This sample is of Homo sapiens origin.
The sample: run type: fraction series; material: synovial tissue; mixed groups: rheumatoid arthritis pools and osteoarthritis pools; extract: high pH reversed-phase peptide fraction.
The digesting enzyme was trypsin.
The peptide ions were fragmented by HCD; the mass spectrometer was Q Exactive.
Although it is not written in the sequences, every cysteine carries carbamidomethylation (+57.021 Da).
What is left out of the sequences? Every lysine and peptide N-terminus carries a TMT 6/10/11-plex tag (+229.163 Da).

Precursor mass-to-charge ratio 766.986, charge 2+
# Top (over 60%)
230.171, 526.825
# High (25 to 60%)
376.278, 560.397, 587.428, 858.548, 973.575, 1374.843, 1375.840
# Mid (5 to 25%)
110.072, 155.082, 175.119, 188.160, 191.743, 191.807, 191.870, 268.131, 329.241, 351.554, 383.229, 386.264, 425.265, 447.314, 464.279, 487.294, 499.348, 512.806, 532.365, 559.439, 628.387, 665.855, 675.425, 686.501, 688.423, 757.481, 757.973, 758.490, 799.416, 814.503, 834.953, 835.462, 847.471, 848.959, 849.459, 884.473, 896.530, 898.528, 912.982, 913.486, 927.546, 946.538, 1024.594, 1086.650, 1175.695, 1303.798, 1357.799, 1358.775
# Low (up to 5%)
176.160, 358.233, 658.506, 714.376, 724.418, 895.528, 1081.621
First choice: KVGDDIAK, 99%
PTMs: only the fixed ones; Intensity explained: 38%; Backbone bonds with an ion: 6 of 7; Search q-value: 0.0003; Source protein: Large ribosomal subunit protein uL11 (RPL12, P30050); Position in protein: 41-48; Protein's organism: Homo sapiens
Labelled peaks: 230.17 -> tag ion; 376.28 -> y1; 447.31 -> y2; 487.29 -> b5 2+; 559.44 -> a1; 560.40 -> y3; 587.43 -> b1; 658.51 -> a2; 675.43 -> y4; 686.50 -> b2; 757.97 -> p-H2O 2+; 847.47 -> y6; 858.55 -> b4; 946.54 -> y7; 973.58 -> b5; 1086.65 -> b6